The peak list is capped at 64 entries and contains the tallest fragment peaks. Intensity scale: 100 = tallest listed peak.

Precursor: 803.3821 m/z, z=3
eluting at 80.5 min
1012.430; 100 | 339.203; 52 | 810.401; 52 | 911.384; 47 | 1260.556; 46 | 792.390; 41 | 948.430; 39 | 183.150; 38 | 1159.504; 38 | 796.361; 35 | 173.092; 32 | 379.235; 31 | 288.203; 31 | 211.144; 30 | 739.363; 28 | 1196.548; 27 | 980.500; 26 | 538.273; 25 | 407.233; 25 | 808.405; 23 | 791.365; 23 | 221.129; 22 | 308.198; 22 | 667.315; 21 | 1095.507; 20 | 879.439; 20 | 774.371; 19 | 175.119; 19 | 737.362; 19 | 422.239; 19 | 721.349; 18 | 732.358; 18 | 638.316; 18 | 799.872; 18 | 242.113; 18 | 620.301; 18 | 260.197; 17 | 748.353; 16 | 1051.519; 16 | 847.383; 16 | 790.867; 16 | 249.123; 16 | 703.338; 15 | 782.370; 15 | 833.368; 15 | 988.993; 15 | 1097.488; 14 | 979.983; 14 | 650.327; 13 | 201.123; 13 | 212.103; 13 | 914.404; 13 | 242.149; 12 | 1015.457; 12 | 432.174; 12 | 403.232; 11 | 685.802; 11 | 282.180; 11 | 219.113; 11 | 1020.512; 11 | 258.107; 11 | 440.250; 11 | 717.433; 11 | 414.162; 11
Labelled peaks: 260.197 (y2 +IK), 407.233 (y3 +M[Oxidation]), 538.273 (y4 +M), 667.315 (y5 +E), 796.361 (y6 +E), 911.384 (y7 +D), 1012.430 (y8 +T), 1159.504 (y9 +F), 1260.556 (y10 +T), 799.872 (y13(2+) +PLQ), 988.993 (y17(2+)), 173.092 (b2 +AT), 432.174 (b5 +SN[Deamidated]G), 739.363 (b8 +PPL), 810.401 (b9 +A), 732.358 (y6-CH4SO), 847.383 (y7-CH4SO), 948.430 (y8-CH4SO), 1095.507 (y9-CH4SO), 1196.548 (y10-CH4SO), 685.802 (y11-H2O(2+)), 790.867 (y13-H2O(2+)), 791.365 (y13-NH3(2+)), 979.983 (y17-H2O(2+)), 242.113 (b3-H2O), 414.162 (b5-H2O), 721.349 (b8-H2O), 792.390 (b9-H2O), 183.150 (internal PL-CO), 211.144 (internal PL), 221.129 (internal TF-CO), 242.149 (internal LQ), 249.123 (internal TF), 282.180 (internal PLA), 308.198 (internal PPL), 339.203 (internal PLQ), 379.235 (internal PPLA), 440.250 (internal PLQT)
Assignment: ATSN[Deamidated]GPPLAPLQTFTDEEMM[Oxidation]IK (0.95)
Mods: deamidation on N4 and oxidation on M20 | Molecular formula: C104H166N24O37S2 | Intensity explained: 71% | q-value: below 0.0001 | Protein's organism: Bos taurus | Precursor neutral mass: 2407.124 Da | Residues the ladder does not order: A1-T2, S3-G5, P6-L8, P10-Q12, I21-K22

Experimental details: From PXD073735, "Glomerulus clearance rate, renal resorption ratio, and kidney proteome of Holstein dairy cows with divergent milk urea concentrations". The material is from Bos taurus. Recorded for this sample: strain: German Holstein; material: kidney cortex and medulla; medium: total mixed ration, 15% crude protein. The enzyme used for digestion was trypsin. Acquisition instrument: Q Exactive HF.